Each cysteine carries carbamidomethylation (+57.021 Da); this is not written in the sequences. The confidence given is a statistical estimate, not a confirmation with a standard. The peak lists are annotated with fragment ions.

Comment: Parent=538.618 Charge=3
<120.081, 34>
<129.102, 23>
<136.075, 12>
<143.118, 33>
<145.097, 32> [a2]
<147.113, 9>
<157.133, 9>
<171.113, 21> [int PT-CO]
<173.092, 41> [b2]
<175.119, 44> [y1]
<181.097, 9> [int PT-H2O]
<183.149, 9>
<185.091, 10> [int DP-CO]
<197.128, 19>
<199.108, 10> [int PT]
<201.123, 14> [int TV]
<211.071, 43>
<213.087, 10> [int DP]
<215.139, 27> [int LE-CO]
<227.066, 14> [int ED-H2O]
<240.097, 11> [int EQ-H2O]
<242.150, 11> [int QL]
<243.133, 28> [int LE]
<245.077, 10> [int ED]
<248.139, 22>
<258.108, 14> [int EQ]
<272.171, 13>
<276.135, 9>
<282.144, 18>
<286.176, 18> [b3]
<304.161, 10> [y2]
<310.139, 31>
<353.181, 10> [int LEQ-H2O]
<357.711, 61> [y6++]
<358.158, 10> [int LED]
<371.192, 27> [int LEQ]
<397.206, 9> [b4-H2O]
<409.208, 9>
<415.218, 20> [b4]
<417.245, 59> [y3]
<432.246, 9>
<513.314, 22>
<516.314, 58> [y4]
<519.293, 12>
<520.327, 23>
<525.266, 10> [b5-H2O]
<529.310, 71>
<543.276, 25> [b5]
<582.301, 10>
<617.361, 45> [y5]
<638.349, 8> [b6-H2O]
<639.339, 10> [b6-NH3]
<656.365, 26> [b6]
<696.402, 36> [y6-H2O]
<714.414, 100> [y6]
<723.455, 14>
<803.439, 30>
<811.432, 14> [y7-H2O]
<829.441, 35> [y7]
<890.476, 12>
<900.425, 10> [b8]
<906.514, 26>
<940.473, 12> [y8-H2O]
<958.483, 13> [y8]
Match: TALEQLEDPTVLER
ID confidence: firm
Theoretical neutral mass: 1612.8308 Da
Intensity explained: 64%
Backbone bonds with an ion: 12 of 13
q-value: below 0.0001

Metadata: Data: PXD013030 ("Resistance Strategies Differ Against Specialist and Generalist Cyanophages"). Experimental condition: organism: Synechococcus; treatment: cyanophage infection. Proteins were subjected to digestion with trypsin. How were the spectra acquired? On Q Exactive, using HCD.